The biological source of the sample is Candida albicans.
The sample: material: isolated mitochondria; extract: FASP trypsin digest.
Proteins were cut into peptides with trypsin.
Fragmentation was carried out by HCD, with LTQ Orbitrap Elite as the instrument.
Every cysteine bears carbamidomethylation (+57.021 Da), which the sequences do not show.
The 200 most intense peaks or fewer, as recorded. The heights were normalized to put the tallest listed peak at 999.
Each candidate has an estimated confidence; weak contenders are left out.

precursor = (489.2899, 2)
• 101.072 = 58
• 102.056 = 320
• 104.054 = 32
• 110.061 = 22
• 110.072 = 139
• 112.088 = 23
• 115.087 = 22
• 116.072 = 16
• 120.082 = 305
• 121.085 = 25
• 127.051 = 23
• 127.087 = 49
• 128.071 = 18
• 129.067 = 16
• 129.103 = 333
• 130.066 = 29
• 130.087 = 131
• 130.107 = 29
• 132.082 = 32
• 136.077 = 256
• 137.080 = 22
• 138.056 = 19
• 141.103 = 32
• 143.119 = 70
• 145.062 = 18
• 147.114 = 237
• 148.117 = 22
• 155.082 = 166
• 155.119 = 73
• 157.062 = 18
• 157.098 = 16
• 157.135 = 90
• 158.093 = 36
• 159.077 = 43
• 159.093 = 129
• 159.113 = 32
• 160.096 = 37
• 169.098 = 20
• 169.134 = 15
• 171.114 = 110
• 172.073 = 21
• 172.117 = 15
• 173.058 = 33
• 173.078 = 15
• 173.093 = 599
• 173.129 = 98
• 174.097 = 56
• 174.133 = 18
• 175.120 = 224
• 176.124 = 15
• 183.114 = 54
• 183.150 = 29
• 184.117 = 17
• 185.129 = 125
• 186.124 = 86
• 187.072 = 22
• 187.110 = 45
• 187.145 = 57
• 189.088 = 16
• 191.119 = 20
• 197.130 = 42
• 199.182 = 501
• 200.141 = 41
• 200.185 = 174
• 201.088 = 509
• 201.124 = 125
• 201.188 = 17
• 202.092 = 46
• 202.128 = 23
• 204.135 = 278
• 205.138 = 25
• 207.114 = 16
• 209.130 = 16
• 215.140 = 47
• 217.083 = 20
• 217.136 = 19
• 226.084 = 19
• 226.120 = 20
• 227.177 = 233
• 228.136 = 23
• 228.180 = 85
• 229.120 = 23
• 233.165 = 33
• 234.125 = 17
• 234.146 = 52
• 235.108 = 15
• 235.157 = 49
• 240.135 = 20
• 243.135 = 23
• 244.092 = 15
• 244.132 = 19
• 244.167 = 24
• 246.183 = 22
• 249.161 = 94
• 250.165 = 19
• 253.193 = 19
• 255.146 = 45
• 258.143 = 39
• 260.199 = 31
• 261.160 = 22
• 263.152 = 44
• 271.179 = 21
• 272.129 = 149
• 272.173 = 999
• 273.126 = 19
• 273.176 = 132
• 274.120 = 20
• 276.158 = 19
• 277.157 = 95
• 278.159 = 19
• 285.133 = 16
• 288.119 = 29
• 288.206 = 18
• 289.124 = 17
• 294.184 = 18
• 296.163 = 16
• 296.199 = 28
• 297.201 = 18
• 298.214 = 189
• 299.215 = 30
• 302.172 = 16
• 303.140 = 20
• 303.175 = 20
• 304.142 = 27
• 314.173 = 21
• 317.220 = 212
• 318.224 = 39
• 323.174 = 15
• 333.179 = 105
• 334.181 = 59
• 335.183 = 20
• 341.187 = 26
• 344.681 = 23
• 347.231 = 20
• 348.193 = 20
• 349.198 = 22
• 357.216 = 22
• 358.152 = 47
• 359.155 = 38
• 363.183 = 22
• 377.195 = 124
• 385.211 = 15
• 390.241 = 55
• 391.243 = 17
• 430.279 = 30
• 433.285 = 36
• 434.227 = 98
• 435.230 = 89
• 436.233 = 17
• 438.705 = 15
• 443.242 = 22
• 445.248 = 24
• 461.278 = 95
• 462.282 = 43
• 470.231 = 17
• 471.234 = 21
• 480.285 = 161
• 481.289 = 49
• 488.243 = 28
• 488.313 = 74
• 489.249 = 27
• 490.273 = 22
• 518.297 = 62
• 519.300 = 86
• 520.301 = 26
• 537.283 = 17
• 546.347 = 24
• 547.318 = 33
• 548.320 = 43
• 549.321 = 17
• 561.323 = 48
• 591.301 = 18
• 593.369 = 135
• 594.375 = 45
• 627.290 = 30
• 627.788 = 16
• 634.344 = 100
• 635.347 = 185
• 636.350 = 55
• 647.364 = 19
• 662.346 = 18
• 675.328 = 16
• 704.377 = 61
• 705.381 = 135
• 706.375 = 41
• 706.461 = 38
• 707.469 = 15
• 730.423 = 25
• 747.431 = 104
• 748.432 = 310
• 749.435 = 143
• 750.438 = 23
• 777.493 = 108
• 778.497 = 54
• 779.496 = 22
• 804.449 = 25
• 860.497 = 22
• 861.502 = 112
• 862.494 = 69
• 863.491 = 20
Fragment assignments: 173.09 [a2]; 201.09 [b2]; 129.10 [y1-H2O]; 102.06 [imm E]; 204.14 [y2]; 136.08 [imm Y]; 147.11 [y1]; 317.22 [y3]; 298.21 [int ALL]; 480.29 [y4]; 272.13 [b3]; 593.37 [y5]; 130.09 [y1-NH3]; 777.49 [y7]; 461.28 [int ALLY]; 186.12 [y2-H2O]; 334.18 [int YIG]; 174.10 [a2 isotope]; 390.24 [int LLY]; 778.50 [y7 isotope]; 481.29 [y4 isotope]; 202.09 [b2 isotope]; 187.11 [y2-NH3]; 594.38 [y5 isotope]; 462.28 [int ALLY isotope]; 318.22 [y3 isotope]; 299.22 [int ALL isotope]; 130.11 [y1-H2O isotope]; 205.14 [y2 isotope]; 148.12 [y1 isotope]; 357.22 [a4]; 779.50 [y7 2nd isotope]; 137.08 [imm Y isotope]; 314.17 [int EAL]; 335.18 [int YIG isotope]; 244.13 [a3]; 391.24 [int LLY isotope]; 296.16 [int EAL-H2O]; 385.21 [b4]
Shortlist:
1) AEALLYIGK, 0.99
Error: +6.0 ppm | Bonds covered: 7 of 8 | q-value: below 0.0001 | Organism: Candida albicans | Precursor neutral mass: 976.565 Da